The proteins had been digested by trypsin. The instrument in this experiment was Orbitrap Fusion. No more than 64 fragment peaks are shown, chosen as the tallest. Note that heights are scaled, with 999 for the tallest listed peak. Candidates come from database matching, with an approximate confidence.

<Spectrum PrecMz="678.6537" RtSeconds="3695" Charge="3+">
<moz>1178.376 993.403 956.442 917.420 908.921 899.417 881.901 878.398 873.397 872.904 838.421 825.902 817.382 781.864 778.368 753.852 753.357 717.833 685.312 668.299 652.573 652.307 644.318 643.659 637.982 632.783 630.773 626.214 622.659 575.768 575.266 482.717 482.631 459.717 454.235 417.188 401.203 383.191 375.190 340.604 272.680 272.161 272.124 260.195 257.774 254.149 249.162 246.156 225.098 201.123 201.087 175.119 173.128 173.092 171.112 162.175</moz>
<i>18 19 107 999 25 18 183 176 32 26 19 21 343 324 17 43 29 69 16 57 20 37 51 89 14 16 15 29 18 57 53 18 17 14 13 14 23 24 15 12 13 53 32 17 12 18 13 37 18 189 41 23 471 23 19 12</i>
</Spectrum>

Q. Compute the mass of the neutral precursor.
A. Computed: 2032.939 Da. Method: (m/z − 1.00728) × 3.

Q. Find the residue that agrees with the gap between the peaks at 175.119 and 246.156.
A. The residue matching the gap of 71.037 is alanine (A), residue mass 71.037.

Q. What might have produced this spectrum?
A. TVAEAGAVADRDPENYEAR
ID confidence: 0.99

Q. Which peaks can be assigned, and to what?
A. y1 175.12, y2 246.16, y5 652.31, y7 878.40, y9^2+ 575.27, y10^2+ 632.78, y11^2+ 668.30, y12^2+ 717.83, y13^2+ 753.36, y14^2+ 781.86, y15^2+ 817.38, y16^2+ 881.90, y17^2+ 917.42, b2 201.12, b3 272.16, b4 401.20, y16-H2O^2+ 872.90, y16-NH3^2+ 873.40, b3-H2O 254.15, b4-H2O 383.19, a2 173.13, int. VA 171.11, int. AE-CO 173.09, int. AE 201.09, int. AEA 272.12, y9^2+ M+1 575.77, y13^2+ M+1 753.85

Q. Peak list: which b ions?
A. b2, b3 and b4.